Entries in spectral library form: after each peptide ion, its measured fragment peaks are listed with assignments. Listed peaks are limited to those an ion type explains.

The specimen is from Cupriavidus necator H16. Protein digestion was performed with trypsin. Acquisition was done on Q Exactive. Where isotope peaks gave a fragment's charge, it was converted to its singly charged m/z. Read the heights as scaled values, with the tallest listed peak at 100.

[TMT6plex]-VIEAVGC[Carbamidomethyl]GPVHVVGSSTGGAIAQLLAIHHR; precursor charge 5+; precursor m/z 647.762
> 642.406 100.00 "b4"
> 571.367 78.81 "b3"
> 1058.623 42.80 "y9"
> 110.072 41.82 "Imm-H"
> 746.446 40.77 "y6"
> 175.120 38.84 "y1"
> 230.171 38.21 "intact tag"
> 633.359 28.42 "y5"
> 859.529 28.03 "y7"
> 616.331 22.17 "y5-NH3"
> 449.239 21.22 "y3"
> 312.182 19.27 "y2"
> 987.589 18.97 "y8"
> 442.325 17.48 "b2"
> 1348.731 17.15 "b11"
> 102.056 17.03 "Imm-E"
> 329.241 15.59 "b1"
> 1447.793 13.82 "b12"
> 101.072 13.22 "Imm-Q"
> 562.322 11.27 "y4"
Match probability: 0.99

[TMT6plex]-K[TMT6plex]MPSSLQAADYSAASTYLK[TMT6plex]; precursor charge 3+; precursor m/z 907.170
> 1487.833 100.00 "b10"
> 1230.732 86.23 "b7"
> 1301.769 54.83 "b8"
> 230.172 42.68 "intact tag"
> 376.278 41.53 "y1"
> 1102.675 33.57 "b6"
> 989.589 32.91 "b5"
> 840.506 31.69 "y5"
> 1372.807 27.10 "b9"
> 1074.679 25.24 "a6"
> 489.362 24.91 "y2"
> 911.542 22.46 "y6"
> 1719.917 21.13 "b12-H2O"
> 1202.737 20.94 "a7"
> 652.428 19.30 "y3"
> 1069.611 17.80 "y8"
> 1650.897 17.60 "b11"
> 1737.931 16.65 "b12"
> 982.580 14.59 "y7"
> 753.473 14.49 "y4"
> 136.076 14.44 "Imm-Y"
> 587.431 14.22 "b1"
> 961.594 12.05 "a5"
> 1232.674 10.70 "y9"
> 902.559 9.09 "b4"
> 1622.901 9.07 "a11"
> 1347.707 7.89 "y10"
> 1470.804 7.85 "b10-NH3"
> 1790.953 7.69 "b13-H2O"
> 718.473 7.14 "b2"
> 690.478 6.77 "a2"
Match probability: 0.99

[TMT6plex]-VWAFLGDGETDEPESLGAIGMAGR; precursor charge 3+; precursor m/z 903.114
> 1158.597 100.00 "y12"
> 733.433 78.03 "b4"
> 586.358 73.54 "b3"
> 230.172 56.25 "intact tag"
> 732.385 51.66 "y8"
> 846.514 50.63 "b5"
> 491.242 50.10 "y5"
> 932.503 41.75 "y10"
> 329.241 38.79 "b1"
> 1018.560 37.21 "b7"
> 227.104 33.59 "int EP"
> 120.082 30.30 "Imm-F"
> 515.321 29.49 "b2"
> 296.126 26.83 "int PES-H2O"
> 199.109 25.81 "int EP-CO"
> 1204.623 22.67 "b9"
> 604.326 21.59 "y6"
> 175.120 20.15 "y1"
> 1549.738 19.74 "b12"
> 314.137 19.73 "int PES"
> 1075.585 17.69 "b8"
> 102.056 17.19 "Imm-E"
> 675.363 16.83 "y7"
> 217.083 16.14 "int TD"
> 187.073 15.31 "int GE"
> 301.246 14.47 "a1"
> 303.180 14.03 "y3"
> 232.142 12.72 "y2"
> 1061.544 12.61 "y11"
> 845.471 10.89 "y9"
> 158.094 10.80 "y1-NH3"
> 705.433 10.00 "a4"
> 1287.632 9.66 "y13"
Match probability: 0.99

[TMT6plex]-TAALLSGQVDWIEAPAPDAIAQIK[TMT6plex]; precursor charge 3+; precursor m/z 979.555
> 159.092 100.00 "Imm-W"
> 1185.667 83.64 "b10"
> 699.461 70.36 "b5"
> 586.377 70.26 "b4"
> 1252.746 62.01 "y10"
> 688.456 58.25 "y4"
> 376.278 49.39 "y1"
> 230.171 46.17 "intact tag"
> 1084.659 37.43 "y8"
> 971.574 33.69 "b8"
> 284.125 32.67 "int APD"
> 1371.748 29.86 "b11"
> 473.294 22.44 "b3"
> 617.420 21.36 "y3"
> 786.497 20.53 "b6"
> 489.361 18.47 "y2"
> 1070.636 17.44 "b9"
> 273.119 16.85 "int SGQ"
> 872.578 16.56 "y6"
> 186.088 14.03 "int GQ"
> 1323.774 13.65 "y11"
> 1452.828 13.45 "y12"
> 302.115 12.57 "int DW"
> 213.089 12.19 "int PD"
> 101.072 11.71 "Imm-Q"
> 169.098 10.73 "int AP"
> 397.210 10.58 "int PDAI"
> 145.062 9.41 "int SG"
> 243.135 9.03 "int IE"
> 355.163 8.81 "int APDA"
Match probability: 0.99

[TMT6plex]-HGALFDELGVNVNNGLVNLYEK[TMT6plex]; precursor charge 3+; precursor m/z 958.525
> 999.515 100.00 "b7"
> 1169.621 95.85 "b9"
> 870.472 86.67 "b6"
> 668.385 50.00 "y3"
> 895.513 45.21 "y5"
> 230.172 44.92 "intact tag"
> 376.278 38.87 "y1"
> 1112.599 36.67 "b8"
> 505.321 33.59 "y2"
> 994.581 30.10 "y6"
> 1382.729 26.42 "b11"
> 1268.690 25.76 "b10"
> 608.375 22.46 "b4"
> 781.469 21.09 "y4"
> 755.444 18.68 "b5"
> 495.291 18.18 "b3"
> 971.518 18.02 "a7"
> 1481.806 15.04 "b12"
> 214.120 14.69 "int VN"
> 367.232 14.49 "b1"
> 1164.684 13.05 "y8"
> 120.082 11.77 "Imm-F"
> 1240.691 8.63 "a10"
> 727.447 8.60 "a5"
> 1766.904 8.47 "b15"
> 286.117 7.96 "int NNG"
> 1151.610 7.75 "b9-H2O"
> 186.125 7.57 "int VN-CO"
> 1278.721 7.26 "y9"
> 110.072 6.94 "Imm-H"
> 1392.765 6.93 "y10"
> 229.095 6.72 "int NN"
> 878.481 6.53 "y5-NH3"
> 136.077 6.00 "Imm-Y"
> 1094.588 5.96 "b8-H2O"
> 1749.879 5.92 "b15-NH3"
Match probability: 0.99